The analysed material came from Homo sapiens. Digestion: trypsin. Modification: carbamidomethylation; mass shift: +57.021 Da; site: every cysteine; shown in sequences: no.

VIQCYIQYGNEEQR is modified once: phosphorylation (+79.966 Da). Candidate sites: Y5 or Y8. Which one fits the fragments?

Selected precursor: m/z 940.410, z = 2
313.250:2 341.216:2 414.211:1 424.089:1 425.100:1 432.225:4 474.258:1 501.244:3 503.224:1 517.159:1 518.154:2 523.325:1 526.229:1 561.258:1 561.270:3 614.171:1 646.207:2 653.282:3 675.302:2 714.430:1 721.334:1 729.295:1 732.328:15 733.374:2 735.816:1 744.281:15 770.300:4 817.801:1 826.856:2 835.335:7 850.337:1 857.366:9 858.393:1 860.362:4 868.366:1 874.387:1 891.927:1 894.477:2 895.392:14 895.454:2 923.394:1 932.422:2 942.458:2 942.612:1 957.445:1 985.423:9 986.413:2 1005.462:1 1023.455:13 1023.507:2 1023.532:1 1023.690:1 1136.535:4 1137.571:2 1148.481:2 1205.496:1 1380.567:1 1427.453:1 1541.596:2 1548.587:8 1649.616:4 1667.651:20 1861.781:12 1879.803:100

Modification at Y5 explains b5 at 744.281, y7 at 895.392 and y8 at 1023.455; modification at Y8 does not. With the modification at Y5, the peptide reads VIQCY(ph)IQYGNEEQR.

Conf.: very high, 99%
Matched peaks: 432.225 [y3]; 561.258 [y4]; 675.302 [y5]; 732.328 [y6]; 895.392 [y7]; 1023.455 [y8]; 1136.535 [y9]; 770.300 [y11++]; 1667.651 [y12]; 341.216 [b3]; 501.244 [b4]; 744.281 [b5]; 857.366 [b6]; 985.423 [b7]; 1148.481 [b8]; 1205.496 [b9]; 414.211 [y3-H2O]; 503.224 [y8-H2O++]; 1649.616 [y12-H2O]; 1879.803 [precursor]